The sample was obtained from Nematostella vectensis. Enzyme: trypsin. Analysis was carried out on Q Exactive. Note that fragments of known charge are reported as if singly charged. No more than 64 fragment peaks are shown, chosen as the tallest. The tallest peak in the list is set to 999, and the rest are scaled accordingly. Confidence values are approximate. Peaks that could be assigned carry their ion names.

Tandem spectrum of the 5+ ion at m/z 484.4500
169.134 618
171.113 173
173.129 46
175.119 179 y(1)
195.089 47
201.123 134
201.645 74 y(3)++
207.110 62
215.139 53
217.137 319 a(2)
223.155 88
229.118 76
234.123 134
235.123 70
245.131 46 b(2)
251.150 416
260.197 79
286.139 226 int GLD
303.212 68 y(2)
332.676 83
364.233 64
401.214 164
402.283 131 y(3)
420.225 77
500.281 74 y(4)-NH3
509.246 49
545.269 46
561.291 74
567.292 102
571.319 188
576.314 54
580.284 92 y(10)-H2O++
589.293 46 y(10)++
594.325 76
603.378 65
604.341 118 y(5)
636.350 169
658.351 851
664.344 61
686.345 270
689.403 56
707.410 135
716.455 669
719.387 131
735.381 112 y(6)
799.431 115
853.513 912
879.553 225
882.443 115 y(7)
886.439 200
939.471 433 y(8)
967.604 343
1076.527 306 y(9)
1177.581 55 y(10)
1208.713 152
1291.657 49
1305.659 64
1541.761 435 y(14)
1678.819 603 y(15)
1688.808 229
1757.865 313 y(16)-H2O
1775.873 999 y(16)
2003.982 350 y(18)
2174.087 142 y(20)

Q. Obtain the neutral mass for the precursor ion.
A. Neutral mass = 5 × (m/z − 1.00728) = 2417.214 Da.

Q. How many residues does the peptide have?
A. The peptide has 22 residues.

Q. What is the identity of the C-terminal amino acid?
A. R (arginine).

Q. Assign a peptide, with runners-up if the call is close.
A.
1) LMGLDLPHGGHLTHGFMSDVKR | confident, 99%

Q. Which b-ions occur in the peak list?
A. b2.

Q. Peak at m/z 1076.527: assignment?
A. The ion observed at m/z 1076.527 is y(9). It represents the last 9 residues (HGFMSDVKR), charge 1+.

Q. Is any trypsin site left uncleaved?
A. No cut occurred after K21, so the count is 1.